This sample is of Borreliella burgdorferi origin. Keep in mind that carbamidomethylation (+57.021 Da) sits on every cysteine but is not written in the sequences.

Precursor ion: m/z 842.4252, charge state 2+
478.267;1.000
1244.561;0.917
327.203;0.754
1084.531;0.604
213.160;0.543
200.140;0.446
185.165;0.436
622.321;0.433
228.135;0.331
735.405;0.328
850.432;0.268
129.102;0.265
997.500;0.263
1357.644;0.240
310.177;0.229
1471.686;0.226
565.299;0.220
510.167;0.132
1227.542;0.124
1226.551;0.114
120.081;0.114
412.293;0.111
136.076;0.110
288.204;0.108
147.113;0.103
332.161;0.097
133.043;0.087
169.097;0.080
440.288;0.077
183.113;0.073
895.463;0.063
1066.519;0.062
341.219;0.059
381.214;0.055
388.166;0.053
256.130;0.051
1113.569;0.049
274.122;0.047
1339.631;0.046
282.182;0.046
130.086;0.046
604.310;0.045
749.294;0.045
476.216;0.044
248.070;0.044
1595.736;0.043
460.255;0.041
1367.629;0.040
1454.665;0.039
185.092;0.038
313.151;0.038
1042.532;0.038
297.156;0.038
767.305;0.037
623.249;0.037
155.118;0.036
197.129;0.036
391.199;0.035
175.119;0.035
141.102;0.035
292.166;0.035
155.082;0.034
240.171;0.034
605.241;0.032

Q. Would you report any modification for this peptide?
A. No modifications to list.

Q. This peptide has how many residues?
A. 15 residues in total.

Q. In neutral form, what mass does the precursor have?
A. It comes to 1682.836 Da, via (m/z − 1.00728) × 2.

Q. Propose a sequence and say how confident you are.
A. VLNICSFDLGSPAYK (0.99)

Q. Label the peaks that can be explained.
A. 147.11 -> y1, 310.18 -> y2, 381.21 -> y3, 478.27 -> y4, 565.30 -> y5, 622.32 -> y6, 735.41 -> y7, 850.43 -> y8, 997.50 -> y9, 1084.53 -> y10, 1244.56 -> y11, 1357.64 -> y12, 1471.69 -> y13, 213.16 -> b2, 327.20 -> b3, 440.29 -> b4, 129.10 -> y1-H2O, 130.09 -> y1-NH3, 292.17 -> y2-H2O, 460.26 -> y4-H2O, 604.31 -> y6-H2O, 1066.52 -> y10-H2O, 1226.55 -> y11-H2O, 1227.54 -> y11-NH3, 1339.63 -> y12-H2O, 1454.67 -> y13-NH3, 185.17 -> a2, 412.29 -> a4, 141.10 -> PA-CO internal, 169.10 -> PA internal, 185.09 -> SP internal, 200.14 -> LN-CO internal, 228.14 -> LN internal, 248.07 -> CS internal, 256.13 -> SPA internal, 274.12 -> IC internal, 313.15 -> GSPA internal, 332.16 -> PAY internal, 341.22 -> LNI internal, 388.17 -> NIC internal, 510.17 -> CSFD internal, 120.08 -> imm(F), 133.04 -> imm(C(cam)), 136.08 -> imm(Y)